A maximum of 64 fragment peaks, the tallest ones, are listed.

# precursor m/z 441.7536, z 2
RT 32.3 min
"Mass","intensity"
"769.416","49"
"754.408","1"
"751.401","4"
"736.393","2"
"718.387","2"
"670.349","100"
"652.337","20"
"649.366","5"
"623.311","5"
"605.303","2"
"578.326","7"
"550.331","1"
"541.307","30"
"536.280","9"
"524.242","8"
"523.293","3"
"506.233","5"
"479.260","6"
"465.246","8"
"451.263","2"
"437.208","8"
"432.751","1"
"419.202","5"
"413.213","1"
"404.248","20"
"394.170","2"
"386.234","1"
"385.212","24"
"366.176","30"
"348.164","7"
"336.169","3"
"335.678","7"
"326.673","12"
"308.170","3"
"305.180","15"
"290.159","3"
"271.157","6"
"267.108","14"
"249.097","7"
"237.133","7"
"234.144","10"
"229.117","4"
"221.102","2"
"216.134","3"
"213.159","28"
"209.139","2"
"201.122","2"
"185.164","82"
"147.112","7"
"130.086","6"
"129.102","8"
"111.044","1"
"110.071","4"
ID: IVEHVASK
Confidence: 99%
Lower-ranked matches: n/a
Mods: none
Chemical formula: C39H67N11O12
Calculated monoisotopic mass: 881.4971 Da
Error: -5.0 ppm
Cleavages seen: 7 of 7
From protein: Phosphoserine phosphatase (PSPH, P78330)
Residues: 115-122
Neutral mass: 881.493 Da
Residues the ladder does not order: none
Annotated peaks: 110.071 [immonium H], 129.102 [y1-H2O], 130.086 [y1-NH3], 147.112 [y1], 185.164 [a2], 201.122 [int(VE-CO)], 209.139 [int(HV-CO)], 213.159 [b2], 216.134 [y2-H2O], 229.117 [int(VE)], 234.144 [y2], 237.133 [int(HV)], 249.097 [int(EH-H2O)], 267.108 [int(EH)], 271.157 [y5 2+], 305.180 [y3], 308.170 [int(HVA)], 326.673 [y6-H2O 2+], 335.678 [y6 2+], 348.164 [int(VEH-H2O)], 366.176 [int(VEH)], 385.212 [y7 2+], 386.234 [y4-H2O], 404.248 [y4], 432.751 [precursor-H2O 2+], 451.263 [a4], 465.246 [int(VEHV)], 479.260 [b4], 523.293 [y5-H2O], 541.307 [y5], 550.331 [a5], 578.326 [b5], 649.366 [b6], 652.337 [y6-H2O], 670.349 [y6], 718.387 [b7-H2O], 736.393 [b7], 751.401 [y7-H2O], 769.416 [y7]

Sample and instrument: Sample organism: Homo sapiens. The spectra were recorded with HCD fragmentation.